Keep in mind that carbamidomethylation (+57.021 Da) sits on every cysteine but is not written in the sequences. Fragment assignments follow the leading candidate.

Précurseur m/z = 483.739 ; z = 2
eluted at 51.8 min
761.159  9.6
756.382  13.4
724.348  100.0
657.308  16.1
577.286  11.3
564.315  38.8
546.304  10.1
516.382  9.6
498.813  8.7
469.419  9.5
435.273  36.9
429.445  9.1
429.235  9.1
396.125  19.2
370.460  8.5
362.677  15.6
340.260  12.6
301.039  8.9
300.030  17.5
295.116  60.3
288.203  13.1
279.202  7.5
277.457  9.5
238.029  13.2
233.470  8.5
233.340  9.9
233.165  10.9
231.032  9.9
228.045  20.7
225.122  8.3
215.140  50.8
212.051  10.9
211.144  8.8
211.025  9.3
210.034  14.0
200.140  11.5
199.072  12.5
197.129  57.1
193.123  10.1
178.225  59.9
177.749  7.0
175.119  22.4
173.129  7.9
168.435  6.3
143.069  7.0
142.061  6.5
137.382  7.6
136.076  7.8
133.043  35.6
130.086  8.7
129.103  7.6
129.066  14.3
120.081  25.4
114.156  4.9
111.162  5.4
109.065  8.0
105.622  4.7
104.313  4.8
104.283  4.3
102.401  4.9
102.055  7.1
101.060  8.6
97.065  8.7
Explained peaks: 724.348 is y5; 215.140 is a2; 564.315 is y4; 435.273 is y3; 133.043 is imm C(cam); 120.081 is imm F; 175.119 is y1; 362.677 is y5^2+; 288.203 is y2; 546.304 is y4-H2O; 225.122 is b2-H2O; 102.055 is a1
Top hit: EICEFLR (0.98)
Mods: only the fixed ones | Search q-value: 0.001 | Protein: Condensin-2 complex subunit G2, putative (PBANKA_1312000, A0A509APC4)

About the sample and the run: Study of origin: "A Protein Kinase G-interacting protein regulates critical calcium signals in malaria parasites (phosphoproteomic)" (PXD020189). The sample was prepared from Plasmodium berghei ANKA. Enzyme: trypsin. Acquisition instrument: Orbitrap Fusion Lumos.